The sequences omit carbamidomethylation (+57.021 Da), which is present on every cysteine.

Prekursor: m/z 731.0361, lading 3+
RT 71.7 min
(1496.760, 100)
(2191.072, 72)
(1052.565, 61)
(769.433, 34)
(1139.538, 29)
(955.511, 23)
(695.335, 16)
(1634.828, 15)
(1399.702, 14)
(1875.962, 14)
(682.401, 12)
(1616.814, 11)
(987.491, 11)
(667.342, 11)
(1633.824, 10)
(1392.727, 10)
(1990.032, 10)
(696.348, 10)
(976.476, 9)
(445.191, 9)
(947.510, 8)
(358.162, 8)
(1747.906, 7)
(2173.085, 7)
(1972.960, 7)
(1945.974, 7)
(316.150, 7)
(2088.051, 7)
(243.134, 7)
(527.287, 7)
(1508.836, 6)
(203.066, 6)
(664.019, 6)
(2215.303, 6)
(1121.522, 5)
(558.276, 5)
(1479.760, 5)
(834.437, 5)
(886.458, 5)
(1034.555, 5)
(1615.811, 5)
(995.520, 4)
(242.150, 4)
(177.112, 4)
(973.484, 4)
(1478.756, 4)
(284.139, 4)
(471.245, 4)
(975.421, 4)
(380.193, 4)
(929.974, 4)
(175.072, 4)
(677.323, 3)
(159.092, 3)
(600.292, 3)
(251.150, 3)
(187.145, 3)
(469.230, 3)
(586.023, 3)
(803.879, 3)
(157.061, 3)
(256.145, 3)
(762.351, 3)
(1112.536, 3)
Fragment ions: 682.401 y6, 769.433 y7, 955.511 y8, 1052.565 y9, 1399.702 y12, 1496.760 y13, 1633.824 y14, 1875.962 y16, 203.066 b2, 316.150 b3, 445.191 b4, 558.276 b5, 695.335 b6, 976.476 b9, 1139.538 b10, 1972.960 b17, 1034.555 y9-H2O, 1478.756 y13-H2O, 1615.811 y14-H2O, 1616.814 y14-NH3, 929.974 y16-NH3(2+), 677.323 b6-H2O, 1121.522 b10-H2O, 175.072 a2, 667.342 a6, 243.134 internal-LE, 251.150 internal-LH, 256.145 internal-PW-CO, 284.139 internal-PW, 358.162 internal-DLE, 380.193 internal-ELH, 471.245 internal-DLEL, 159.092 imm. W, 1479.760 y13-H2O iso1, 1634.828 y14 iso1
Best match: SDLELHPPSYPWSHRGLLS [0.99]
Formula: C100H147N27O29; Monoisotopic mass: 2190.0858 Da; Cleavages seen: 12 of 18; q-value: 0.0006; Protein match: Cytochrome c1, heme protein, mitochondrial (CYC1, P08574); Order not fixed by the main ion series: S1-D2, P8-S9, H14-L17, L18-S19

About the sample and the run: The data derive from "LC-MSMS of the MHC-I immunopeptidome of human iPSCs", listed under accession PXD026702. The analysed material came from Homo sapiens. The sample: strain: Fibro-iPSC; material: cells; treatment: untreated; extract: MHC class I immunoprecipitation (W6/32). Note that the peptides were measured with no protease digestion. Instrument of acquisition: Q Exactive HF.